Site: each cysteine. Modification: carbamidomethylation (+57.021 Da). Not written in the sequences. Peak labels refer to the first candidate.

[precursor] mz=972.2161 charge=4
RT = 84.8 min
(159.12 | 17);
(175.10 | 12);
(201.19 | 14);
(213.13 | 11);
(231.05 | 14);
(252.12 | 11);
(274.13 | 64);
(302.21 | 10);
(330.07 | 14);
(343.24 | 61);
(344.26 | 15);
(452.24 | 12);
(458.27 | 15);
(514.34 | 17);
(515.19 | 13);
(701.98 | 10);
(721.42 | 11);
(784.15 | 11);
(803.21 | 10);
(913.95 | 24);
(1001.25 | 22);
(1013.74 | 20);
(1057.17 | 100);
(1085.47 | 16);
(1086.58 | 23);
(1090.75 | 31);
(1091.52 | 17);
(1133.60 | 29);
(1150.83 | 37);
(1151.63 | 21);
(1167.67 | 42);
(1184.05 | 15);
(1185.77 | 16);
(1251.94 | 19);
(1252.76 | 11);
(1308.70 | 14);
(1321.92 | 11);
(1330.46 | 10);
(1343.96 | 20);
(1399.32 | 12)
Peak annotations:
y1: 175.10
y3: 343.24
y4: 458.27
y18(2+): 1013.74
y20(2+): 1150.83
y24(2+): 1343.96
y28(3+): 1057.17
y29(3+): 1090.75
y30(3+): 1133.60
y31(3+): 1167.67
b3: 274.13
y22(2+) or b23(2+): 1251.94
ID: SADITETPAWQALSDHHAEIGDRHLTELFADDPAR
Confidence: 99%
Modifications: none
Formula: C168H253N49O58
Intensity explained: 53%
Cleavages seen: 11 of 34
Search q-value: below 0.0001
Source protein: Glucose-6-phosphate isomerase (pgi, A0R3N9)
Location: 2-36

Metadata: The sample originates from Mycolicibacterium smegmatis. Sample details: material: whole cells; medium: Middlebrook 7H9; time: mid-exponential phase (OD600 0.8); genotype: wild type. The sample was digested using trypsin. The mass spectrometer used for acquisition was Orbitrap Fusion. Low-resolution MS/MS; allow 0.5 m/z on fragment masses.